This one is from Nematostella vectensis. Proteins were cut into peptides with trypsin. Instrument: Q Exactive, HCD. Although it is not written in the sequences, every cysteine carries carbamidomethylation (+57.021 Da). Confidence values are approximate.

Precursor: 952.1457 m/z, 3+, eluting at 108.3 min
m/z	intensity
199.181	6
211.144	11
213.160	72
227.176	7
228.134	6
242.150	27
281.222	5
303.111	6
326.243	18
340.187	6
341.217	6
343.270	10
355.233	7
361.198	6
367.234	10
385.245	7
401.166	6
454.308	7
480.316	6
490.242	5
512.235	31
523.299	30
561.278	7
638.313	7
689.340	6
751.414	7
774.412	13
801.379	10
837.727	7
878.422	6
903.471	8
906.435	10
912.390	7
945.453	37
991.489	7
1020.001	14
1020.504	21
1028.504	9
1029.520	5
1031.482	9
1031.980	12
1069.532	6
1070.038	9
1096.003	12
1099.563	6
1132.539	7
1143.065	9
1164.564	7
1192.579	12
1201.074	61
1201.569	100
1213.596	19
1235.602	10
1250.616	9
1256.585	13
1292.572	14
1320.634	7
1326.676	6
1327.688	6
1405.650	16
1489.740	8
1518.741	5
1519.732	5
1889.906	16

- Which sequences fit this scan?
  VLLQPIEGDPTSDYINANYLDGYRK, 0.99

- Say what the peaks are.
  213.160 b(2)+, 326.243 b(3)+, 340.187 internal PIE, 355.233 internal LLQ, 401.166 internal DPTS, 454.308 b(4)+, 512.235 internal PIEGD, 523.299 y(4)+, 751.414 y(6)+, 945.453 y(16)++, 1028.504 y(8)+, 1031.482 y(18)++, 1031.980 y(18)++ iso1, 1096.003 y(19)++, 1099.563 y(9)+, 1201.074 y(21)++, 1201.569 y(21)++ iso1, 1213.596 y(10)+, 1256.585 y(22)-NH3++, 1326.676 y(11)+, 1327.688 y(11)+ iso1, 1489.740 y(12)+, 1889.906 y(16)+

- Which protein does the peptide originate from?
  Protein-tyrosine-phosphatase (NEMVEDRAFT_v1g92641, A7RT25), residues 61 to 85.

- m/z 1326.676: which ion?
  That's y(11)+ at m/z 1326.676, in other words the last 11 residues (INANYLDGYRK), charge 1+.

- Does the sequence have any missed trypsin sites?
  The number of missed sites is 1: after R24.